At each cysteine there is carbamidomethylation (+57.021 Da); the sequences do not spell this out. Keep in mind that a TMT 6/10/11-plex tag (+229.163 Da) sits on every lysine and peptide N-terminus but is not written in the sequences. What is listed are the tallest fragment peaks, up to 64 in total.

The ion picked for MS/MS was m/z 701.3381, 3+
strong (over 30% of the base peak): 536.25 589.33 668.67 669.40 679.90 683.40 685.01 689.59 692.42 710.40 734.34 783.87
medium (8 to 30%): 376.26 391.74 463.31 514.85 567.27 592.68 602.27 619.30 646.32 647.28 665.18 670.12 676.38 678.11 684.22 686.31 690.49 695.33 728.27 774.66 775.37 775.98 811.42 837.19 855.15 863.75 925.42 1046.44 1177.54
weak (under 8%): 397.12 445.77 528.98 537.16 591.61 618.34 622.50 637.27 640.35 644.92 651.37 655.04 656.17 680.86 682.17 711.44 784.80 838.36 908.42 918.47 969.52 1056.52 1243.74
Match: DSSQSPSQMNQFCK
How sure: 99%
Mods: only the fixed ones; Chemical formula: C81[13C]8H142N22[15N]2O30S2; Theoretical neutral mass: 2100.9974 Da; Error: -2.4 ppm; Share of listed intensity explained: 57%; Backbone bonds with an ion: 9 of 13; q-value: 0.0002; Neutral mass: 2100.992 Da; Order taken from the database: D1-Q4, P6-S7
Peak identities: 376.26 y1; 463.31 y5(2+); 514.85 b8-18(2+); 528.98 y6(2+); 536.25 y2; 537.16 y2 isotope; 589.33 b9(2+); 592.68 y7(2+); 619.30 a4; 637.27 b10-18(2+); 646.32 b10(2+); 647.28 b4; 683.40 y3; 684.22 y3 isotope; 685.01 y9(2+); 695.33 p-18(3+); 710.40 b11(2+); 728.27 y10(2+); 734.34 b5; 783.87 b12(2+); 811.42 y4; 863.75 b13(2+); 908.42 y5-17; 918.47 b7; 925.42 y5; 1046.44 b8; 1056.52 y6; 1177.54 b9

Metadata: The material is from Rattus norvegicus. The sample: strain: Han Wistar (RjHan:WI); time: 12 weeks on diet; diet: CDAA and CSAA animals mixed in one TMT plex. The proteins had been digested by trypsin. For these measurements the instrument was Orbitrap Fusion Lumos and fragmentation was done by CID. Fragment tolerance: 0.5 m/z.